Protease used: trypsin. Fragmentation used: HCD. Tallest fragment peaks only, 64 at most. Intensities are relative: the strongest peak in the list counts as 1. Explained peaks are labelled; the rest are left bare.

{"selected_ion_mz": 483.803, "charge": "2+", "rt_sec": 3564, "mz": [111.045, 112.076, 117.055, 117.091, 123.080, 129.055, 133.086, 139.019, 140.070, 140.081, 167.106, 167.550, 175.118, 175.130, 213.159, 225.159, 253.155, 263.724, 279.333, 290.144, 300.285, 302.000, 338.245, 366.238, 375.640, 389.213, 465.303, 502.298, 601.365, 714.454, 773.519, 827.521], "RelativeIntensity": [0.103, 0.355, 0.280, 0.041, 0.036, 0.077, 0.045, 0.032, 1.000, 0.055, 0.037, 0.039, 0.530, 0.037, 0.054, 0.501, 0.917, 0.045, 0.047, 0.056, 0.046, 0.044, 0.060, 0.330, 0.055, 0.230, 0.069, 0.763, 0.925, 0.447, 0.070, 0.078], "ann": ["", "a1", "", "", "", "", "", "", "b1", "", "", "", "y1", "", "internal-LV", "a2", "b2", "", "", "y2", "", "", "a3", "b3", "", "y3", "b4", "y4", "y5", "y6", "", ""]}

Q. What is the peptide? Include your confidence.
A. [Acetyl]-PLLVLVDR - very strong, 99%

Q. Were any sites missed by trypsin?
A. No site was missed.

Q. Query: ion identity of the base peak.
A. The annotation at m/z 140.070 is b1, which stands for the first residue (P), charge 1+.